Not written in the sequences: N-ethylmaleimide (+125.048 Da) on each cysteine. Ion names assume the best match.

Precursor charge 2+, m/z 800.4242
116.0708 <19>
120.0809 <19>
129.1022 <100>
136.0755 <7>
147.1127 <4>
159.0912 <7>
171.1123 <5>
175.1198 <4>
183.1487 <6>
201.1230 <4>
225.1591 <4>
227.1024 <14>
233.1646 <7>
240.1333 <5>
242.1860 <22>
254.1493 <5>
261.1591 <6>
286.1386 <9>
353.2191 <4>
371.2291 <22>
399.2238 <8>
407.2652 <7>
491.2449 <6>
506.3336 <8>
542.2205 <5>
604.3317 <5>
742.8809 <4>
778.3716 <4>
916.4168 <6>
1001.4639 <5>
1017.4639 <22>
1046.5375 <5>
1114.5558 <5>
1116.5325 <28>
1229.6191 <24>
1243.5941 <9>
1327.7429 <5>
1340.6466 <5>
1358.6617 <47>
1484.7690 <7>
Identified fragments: 116.0708 y1; 120.0809 F immonium; 201.1230 int(VT); 225.1591 b2-NH3; 233.1646 int(FL-CO); 242.1860 b2; 261.1591 int(FL); 353.2191 b3-H2O; 371.2291 b3; 542.2205 y5; 742.8809 b13²⁺; 916.4168 y8; 1017.4639 y9; 1116.5325 y10; 1229.6191 y11; 1340.6466 y12-H2O; 1358.6617 y12; 1484.7690 b13
Leading candidate: LKEIVTNFLAGFEP with a sodium ion in place of a proton (+21.982 Da); the site is not settled (confidence 90%)
Observed mass: 1598.834 Da

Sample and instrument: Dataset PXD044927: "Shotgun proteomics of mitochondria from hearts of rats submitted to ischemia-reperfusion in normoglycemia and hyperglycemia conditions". organism=Rattus norvegicus. Digestion: trypsin. Instrument of acquisition: Q Exactive HF.